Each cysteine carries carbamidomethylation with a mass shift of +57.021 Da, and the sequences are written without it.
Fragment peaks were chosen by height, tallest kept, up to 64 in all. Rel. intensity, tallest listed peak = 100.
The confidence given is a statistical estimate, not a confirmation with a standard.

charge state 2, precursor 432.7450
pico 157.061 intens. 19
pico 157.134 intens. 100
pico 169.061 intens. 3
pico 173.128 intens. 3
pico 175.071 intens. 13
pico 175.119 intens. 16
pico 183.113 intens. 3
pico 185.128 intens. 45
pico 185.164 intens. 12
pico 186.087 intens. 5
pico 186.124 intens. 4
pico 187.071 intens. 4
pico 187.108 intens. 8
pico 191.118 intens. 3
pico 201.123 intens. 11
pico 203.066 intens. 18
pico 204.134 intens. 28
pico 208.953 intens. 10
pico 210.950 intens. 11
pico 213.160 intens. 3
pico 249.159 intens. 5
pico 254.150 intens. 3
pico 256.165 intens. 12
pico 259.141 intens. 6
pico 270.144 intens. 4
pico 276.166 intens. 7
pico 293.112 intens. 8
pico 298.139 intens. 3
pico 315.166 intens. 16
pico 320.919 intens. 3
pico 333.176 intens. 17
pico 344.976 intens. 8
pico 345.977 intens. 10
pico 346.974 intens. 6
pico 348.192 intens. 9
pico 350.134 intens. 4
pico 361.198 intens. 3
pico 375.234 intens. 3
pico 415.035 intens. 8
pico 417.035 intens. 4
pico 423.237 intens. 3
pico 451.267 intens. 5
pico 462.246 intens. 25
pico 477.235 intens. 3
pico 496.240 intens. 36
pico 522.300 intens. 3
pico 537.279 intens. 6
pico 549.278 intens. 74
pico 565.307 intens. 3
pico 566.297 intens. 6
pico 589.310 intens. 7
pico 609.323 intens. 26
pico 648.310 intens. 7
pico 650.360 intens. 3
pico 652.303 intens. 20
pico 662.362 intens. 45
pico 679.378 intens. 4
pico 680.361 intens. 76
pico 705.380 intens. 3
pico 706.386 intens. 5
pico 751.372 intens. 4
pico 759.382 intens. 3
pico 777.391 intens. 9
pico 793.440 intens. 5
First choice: ALALYEGK
How sure: 99%
Alternative assignments: none in contention
PTMs: none | Calculated mass: 863.4753 Da | Precursor error: +0.2 ppm | Matched intensity: 48% | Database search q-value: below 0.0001 | Observed mass: 863.475 Da
Marked peaks:
157.13 → a2
169.06 → int. EG-18
185.13 → b2
186.12 → y2-18
187.07 → int. EG
187.11 → y2-17
204.13 → y2
256.17 → b3
293.11 → int. YE
315.17 → y3-18
333.18 → y3
348.19 → int. ALY
350.13 → int. YEG
477.24 → int. ALYE
496.24 → y4
609.32 → y5
680.36 → y6
793.44 → y7

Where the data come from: Sampled organism(s): Aquifex aeolicus. The sample: strain: VF5; material: cells; medium: SME mineral medium with thiosulfate under H2/CO2; time: late exponential phase; extract: total protein extract (5% SDS), S-Trap digestion. Peptides were produced with trypsin as the protease. The measurements used Q Exactive as the mass spectrometer and HCD for fragmentation.